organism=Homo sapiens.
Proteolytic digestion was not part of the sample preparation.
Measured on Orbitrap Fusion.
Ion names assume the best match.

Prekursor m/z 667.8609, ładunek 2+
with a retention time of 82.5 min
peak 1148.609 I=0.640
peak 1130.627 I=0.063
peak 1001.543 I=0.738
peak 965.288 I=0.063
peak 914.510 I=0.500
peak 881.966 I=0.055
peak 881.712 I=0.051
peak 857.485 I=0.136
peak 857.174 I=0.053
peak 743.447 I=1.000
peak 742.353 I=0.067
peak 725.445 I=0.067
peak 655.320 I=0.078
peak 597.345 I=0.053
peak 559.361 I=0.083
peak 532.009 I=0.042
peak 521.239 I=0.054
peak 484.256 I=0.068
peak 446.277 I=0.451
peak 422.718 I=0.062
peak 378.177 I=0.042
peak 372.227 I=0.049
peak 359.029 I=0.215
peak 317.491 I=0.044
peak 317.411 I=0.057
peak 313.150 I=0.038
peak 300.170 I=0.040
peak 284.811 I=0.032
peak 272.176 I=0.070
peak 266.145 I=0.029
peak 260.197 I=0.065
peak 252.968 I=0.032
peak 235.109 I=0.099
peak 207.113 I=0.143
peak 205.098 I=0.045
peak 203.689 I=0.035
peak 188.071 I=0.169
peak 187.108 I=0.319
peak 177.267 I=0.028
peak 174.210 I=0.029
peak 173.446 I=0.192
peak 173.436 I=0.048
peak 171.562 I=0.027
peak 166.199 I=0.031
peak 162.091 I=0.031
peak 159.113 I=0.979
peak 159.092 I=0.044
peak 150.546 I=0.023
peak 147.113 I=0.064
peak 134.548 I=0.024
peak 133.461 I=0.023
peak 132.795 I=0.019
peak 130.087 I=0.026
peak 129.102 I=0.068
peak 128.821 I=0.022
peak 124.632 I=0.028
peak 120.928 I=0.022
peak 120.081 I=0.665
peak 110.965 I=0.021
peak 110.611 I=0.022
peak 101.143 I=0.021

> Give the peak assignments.
m/z 120.081: imm F
m/z 129.102: y1-H2O
m/z 130.087: y1-NH3
m/z 147.113: y1
m/z 159.092: imm W
m/z 159.113: a2
m/z 187.108: b2
m/z 207.113: int. FS-CO
m/z 235.109: int. FS
m/z 260.197: y2
m/z 272.176: int. IW-CO
m/z 300.170: int. IW
m/z 372.227: y6++
m/z 446.277: y3
m/z 484.256: int. PSIW
m/z 559.361: y4
m/z 743.447: y6
m/z 857.485: y7
m/z 914.510: y8
m/z 1001.543: y9
m/z 1148.609: y10

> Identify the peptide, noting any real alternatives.
SVFSGNPSIWLK - confident, 99%

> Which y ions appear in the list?
y1, y2, y3, y4, y6, y7, y8, y9 and y10.

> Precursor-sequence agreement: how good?
The calculated m/z comes out at 667.8588, for an error of +3.2 ppm.

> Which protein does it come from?
Transmembrane protein 214 (TMEM214, Q6NUQ4), residues 132 to 143.

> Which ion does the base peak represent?
The annotation at m/z 743.447 is y6, which stands for the last 6 residues (PSIWLK), charge 1+.